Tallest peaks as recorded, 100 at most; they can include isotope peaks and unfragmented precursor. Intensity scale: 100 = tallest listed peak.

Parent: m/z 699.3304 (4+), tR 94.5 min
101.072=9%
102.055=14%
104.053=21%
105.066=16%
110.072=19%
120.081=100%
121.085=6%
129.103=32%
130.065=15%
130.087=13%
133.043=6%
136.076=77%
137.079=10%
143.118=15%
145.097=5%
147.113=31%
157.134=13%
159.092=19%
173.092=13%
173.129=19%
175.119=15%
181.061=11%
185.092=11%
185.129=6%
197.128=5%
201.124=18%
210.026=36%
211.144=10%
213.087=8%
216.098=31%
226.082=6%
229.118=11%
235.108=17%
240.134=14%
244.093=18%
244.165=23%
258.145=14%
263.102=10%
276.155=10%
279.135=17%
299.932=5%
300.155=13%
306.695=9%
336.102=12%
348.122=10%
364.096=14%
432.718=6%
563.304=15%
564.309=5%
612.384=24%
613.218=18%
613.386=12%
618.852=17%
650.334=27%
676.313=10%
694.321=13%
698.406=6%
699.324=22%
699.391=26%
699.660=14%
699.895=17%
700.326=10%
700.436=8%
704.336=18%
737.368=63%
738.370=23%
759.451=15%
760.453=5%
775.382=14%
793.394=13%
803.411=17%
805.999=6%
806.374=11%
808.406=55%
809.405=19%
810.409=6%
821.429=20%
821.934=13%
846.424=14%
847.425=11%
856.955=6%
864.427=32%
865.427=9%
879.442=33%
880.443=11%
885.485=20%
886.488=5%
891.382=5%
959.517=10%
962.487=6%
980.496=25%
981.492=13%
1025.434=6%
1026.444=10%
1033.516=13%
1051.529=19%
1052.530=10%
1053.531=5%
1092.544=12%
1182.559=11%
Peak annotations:
| m/z | ion |
|---|---|
| 102.055 | a1 |
| 104.053 | imm. M |
| 120.081 | imm. F |
| 121.085 | imm. F isotope |
| 129.103 | y1-18 |
| 130.087 | y1-17 |
| 133.043 | imm. C(cam) |
| 136.076 | imm. Y |
| 137.079 | imm. Y isotope |
| 145.097 | int AT-28 |
| 147.113 | y1 |
| 157.134 | int AL-28 |
| 173.092 | int AT |
| 173.129 | int SL-28 |
| 185.129 | int AL |
| 201.124 | int SL |
| 216.098 | int EN-28 |
| 226.082 | int EN-18 |
| 229.118 | int LD |
| 235.108 | int DF-28 |
| 240.134 | b2-18 |
| 244.093 | int EN |
| 258.145 | b2 |
| 263.102 | int DF |
| 276.155 | y2 |
| 300.155 | int ALD |
| 432.718 | b7^2 |
| 563.304 | y5 |
| 564.309 | y5 isotope |
| 650.334 | y6 |
| 676.313 | b5-18 |
| 694.321 | b5 |
| 737.368 | y7 |
| 738.370 | y7 isotope |
| 775.382 | b6-18 |
| 793.394 | b6 |
| 806.374 | b13^2 |
| 808.406 | y8 |
| 809.405 | y8 isotope |
| 810.409 | y8 2nd isotope |
| 846.424 | b7-18 |
| 847.425 | b7-18 isotope |
| 864.427 | b7 |
| 865.427 | b7 isotope |
| 879.442 | y9 |
| 880.443 | y9 isotope |
| 962.487 | y10-18 |
| 980.496 | y10 |
| 981.492 | y10 isotope |
| 1033.516 | y11-18 |
| 1051.529 | y11 |
| 1052.530 | y11 isotope |
| 1053.531 | y11 2nd isotope |
| 1092.544 | b9 |
| 1182.559 | y12 |
Shortlist:
1. EKLC[+57.0215]YVALDFENEMATAASSSSLEK via the M+1 peak, probability 90%
Elemental formula: C119H189N29O44S2
Calculated mass: 2792.2885 Da
Intensity explained: 63%
Bonds covered: 15 of 24
Measured neutral mass: 2793.292 Da (M+1 peak)
Stretches of unproven order: E1-K2, L3-Y5, L8-D9, F10-E13, S21-L23

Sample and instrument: Origin (species): Homo sapiens. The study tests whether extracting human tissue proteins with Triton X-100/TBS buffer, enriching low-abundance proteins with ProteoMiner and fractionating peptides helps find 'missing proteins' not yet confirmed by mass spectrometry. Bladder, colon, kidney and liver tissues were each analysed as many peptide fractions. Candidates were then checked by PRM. Recorded for this sample: material: kidney tissue; method: LC-MS/MS, Q Exactive HF. Peptides were produced with trypsin as the protease. Which fragmentation method? HCD.